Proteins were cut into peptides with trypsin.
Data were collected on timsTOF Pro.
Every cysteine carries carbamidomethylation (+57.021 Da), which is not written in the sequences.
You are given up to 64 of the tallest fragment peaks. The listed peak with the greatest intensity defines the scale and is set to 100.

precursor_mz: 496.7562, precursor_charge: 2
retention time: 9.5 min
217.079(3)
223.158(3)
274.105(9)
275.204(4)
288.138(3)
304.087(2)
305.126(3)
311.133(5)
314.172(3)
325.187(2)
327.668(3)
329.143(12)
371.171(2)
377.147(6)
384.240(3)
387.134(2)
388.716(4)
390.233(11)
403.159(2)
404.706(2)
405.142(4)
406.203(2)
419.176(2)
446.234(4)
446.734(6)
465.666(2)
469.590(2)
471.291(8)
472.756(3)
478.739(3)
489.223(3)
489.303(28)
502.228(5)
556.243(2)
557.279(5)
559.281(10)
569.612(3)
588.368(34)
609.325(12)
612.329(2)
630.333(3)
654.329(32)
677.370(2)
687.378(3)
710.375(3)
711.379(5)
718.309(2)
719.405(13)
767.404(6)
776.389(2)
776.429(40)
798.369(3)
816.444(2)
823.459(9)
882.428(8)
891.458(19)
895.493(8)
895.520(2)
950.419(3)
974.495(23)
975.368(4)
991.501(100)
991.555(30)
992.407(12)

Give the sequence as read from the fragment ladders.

The precursor sits at m/z 496.7562 with charge 2+, so the neutral mass is 991.498 Da.

y series read C-terminus first; origin at water plus a proton (19.018):
y2 275.204: +256.186 = a mass that would fit K + K
y3 390.233: +115.029 = D
y4 489.303: +99.070 = V
y5 588.368: +99.065 = V
y6 719.405: +131.037 = M
y7 776.429: +57.024 = G
y8 891.458: +115.029 = D
Taking the last y ion from MH+ leaves 101.05 = T

Reading from the N-terminal end, the b series starts at a proton (1.007):
b2 217.079: +216.072 = a gap that could be D + T, or E + S
b3 274.105: +57.026 = G
b4 405.142: +131.037 = M
b ion 718.309: +313.167 = a stretch of undetermined residues
Subtract the last b ion from the whole peptide (MH+, less water): 256.19 = a mass that would fit K + K

Putting the steps together: TDGMVVD{256.186}. This is not a full sequence.

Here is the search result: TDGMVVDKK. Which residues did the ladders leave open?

KK accounts for the 256.186 gap (calc. 256.190).
The whole peptide comes to 991.501 Da, against 991.498 measured.

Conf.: secure
Ions assigned: {"y2 +KK": 275.204, "y3 +D": 390.233, "y4 +V": 489.303, "y5 +V": 588.368, "y6 +M": 719.405, "y7 +G": 776.429, "y7(2+)": 388.716, "y8 +D": 891.458, "y8(2+)": 446.234, "b2 +TD": 217.079, "b3 +G": 274.105, "b4 +M": 405.142, "b7 +VVD": 718.309, "y4-18": 471.291, "b4-18": 387.134, "a4": 377.147, "internal GMV": 288.138, "internal VVD": 314.172}